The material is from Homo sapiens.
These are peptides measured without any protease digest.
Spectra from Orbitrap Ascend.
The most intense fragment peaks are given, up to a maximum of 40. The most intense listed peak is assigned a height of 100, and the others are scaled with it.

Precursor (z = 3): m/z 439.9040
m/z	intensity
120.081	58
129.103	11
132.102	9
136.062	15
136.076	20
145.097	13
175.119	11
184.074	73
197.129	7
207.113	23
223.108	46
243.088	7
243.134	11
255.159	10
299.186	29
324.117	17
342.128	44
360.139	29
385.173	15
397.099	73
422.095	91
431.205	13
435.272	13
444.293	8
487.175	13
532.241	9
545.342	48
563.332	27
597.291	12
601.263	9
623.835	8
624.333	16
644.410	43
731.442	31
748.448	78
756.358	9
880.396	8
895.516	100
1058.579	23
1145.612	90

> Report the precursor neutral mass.
1316.690 Da, from (m/z − 1.00728) × 3.

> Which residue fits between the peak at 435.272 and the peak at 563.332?
The residue mass of glutamine (Q) is 128.059, which matches the gap of 128.060.

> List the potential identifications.
1) ATSYFGKQFLR (almost certain, 99%)

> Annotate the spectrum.
imm F at 120.081, imm Y at 136.076, a2+ at 145.097, y1+ at 175.119, y3+ at 435.272, y4+ at 563.332, y10++ at 623.835, y6+ at 748.448, y7+ at 895.516, y8+ at 1058.579, y9+ at 1145.612

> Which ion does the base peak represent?
For m/z 895.516, the assignment is y7+: the last 7 residues (FGKQFLR), charge 1+.